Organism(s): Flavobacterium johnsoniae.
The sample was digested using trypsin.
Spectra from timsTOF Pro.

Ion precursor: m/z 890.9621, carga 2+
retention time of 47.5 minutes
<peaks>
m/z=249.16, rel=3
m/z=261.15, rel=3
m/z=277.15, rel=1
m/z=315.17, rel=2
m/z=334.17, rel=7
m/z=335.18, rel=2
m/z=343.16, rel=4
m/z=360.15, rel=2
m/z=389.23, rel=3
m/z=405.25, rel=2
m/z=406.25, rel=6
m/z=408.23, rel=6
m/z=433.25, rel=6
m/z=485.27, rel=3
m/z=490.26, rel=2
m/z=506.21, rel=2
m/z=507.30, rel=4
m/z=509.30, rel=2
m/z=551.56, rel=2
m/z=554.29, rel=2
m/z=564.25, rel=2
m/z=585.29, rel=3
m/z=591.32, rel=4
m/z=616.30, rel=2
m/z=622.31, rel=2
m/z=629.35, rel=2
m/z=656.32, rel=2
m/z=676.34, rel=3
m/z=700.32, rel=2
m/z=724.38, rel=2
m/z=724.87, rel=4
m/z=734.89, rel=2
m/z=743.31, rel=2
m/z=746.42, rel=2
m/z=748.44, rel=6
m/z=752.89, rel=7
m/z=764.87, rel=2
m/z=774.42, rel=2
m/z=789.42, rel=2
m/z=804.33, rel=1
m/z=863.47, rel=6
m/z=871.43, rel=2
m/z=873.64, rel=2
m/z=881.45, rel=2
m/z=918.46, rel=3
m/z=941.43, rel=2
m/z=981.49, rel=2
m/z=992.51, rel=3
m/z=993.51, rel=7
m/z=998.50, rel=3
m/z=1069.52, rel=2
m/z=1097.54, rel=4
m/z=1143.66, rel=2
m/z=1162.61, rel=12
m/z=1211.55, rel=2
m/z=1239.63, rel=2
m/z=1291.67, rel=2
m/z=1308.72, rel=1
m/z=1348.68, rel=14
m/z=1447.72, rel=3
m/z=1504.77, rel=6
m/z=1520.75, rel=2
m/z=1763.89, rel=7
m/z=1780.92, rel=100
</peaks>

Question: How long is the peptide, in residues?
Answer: 16 residues long.

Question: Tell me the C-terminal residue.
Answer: Lysine, K.

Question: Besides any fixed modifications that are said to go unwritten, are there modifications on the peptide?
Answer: Nope.

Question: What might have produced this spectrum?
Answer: YIGVGEGIEDLQVFNK
ID confidence: 99%

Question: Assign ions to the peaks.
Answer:
249.16,a2
277.15,b2
334.17,b3
343.16,int. GVGE
405.25,a4
408.23,y3
433.25,b4
490.26,b5
507.30,y4
676.34,b7
724.38,y13++
748.44,y6
752.89,y14++
789.42,b8
863.47,y7
918.46,b9
992.51,y8
1162.61,y10
1291.67,y11
1348.68,y12
1447.72,y13
1504.77,y14
1520.75,b14
1780.92,parent

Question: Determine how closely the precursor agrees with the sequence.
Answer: A theoretical m/z of 890.9594 puts the error at +3.0 ppm.

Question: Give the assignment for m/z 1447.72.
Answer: Ion: y13. m/z: 1447.72. Corresponds to the last 13 residues (VGEGIEDLQVFNK), charge 1+.

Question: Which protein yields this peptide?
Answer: Signal recognition particle receptor FtsY (ftsY, A0A1M6WQJ9), residues 293 to 308.